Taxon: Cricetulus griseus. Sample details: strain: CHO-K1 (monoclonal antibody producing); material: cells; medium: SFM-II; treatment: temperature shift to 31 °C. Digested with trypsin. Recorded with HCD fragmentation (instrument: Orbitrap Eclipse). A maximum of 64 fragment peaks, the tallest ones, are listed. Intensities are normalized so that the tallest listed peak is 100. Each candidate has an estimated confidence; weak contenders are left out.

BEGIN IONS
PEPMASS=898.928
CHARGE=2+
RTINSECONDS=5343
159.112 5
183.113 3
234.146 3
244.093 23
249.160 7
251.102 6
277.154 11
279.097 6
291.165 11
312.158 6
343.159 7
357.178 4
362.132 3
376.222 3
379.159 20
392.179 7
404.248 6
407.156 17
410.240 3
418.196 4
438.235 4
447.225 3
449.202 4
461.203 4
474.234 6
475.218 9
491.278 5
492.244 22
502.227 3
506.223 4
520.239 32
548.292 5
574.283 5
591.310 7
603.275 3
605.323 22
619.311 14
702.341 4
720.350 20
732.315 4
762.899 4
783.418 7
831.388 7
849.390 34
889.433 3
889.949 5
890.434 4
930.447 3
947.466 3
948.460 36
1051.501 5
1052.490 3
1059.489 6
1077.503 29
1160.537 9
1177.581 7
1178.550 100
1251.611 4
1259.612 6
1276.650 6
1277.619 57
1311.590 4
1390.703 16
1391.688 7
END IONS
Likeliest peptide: GADYLVTEVEN[+0.9840]GGSLGSK
Match probability: 99%
Formula: C76H121N19O31; Theoretical neutral mass: 1795.8476 Da; Matched intensity: 79%; Bonds covered: 13 of 17; Observed mass: 1795.841 Da; Order taken from the database: G1-D3, S17-K18
What each peak is: 234.15 [y2], 244.09 [b3], 249.16 [int(YL-CO)], 251.10 [int(DY-CO)], 277.15 [int(YL)], 279.10 [int(DY)], 291.17 [y3], 376.22 [int(YLV)], 379.16 [a4], 392.18 [int(DYL)], 404.25 [y4], 407.16 [b4], 491.28 [y5], 492.24 [a5], 502.23 [b5-H2O], 520.24 [b5], 591.31 [a6], 605.32 [y7], 619.31 [b6], 702.34 [b7-H2O], 720.35 [b7], 831.39 [b8-H2O], 849.39 [b8], 930.45 [b9-H2O], 948.46 [b9], 1059.49 [b10-H2O], 1077.50 [b10], 1160.54 [y12-H2O], 1178.55 [y12], 1259.61 [y13-H2O], 1277.62 [y13], 1390.70 [y14]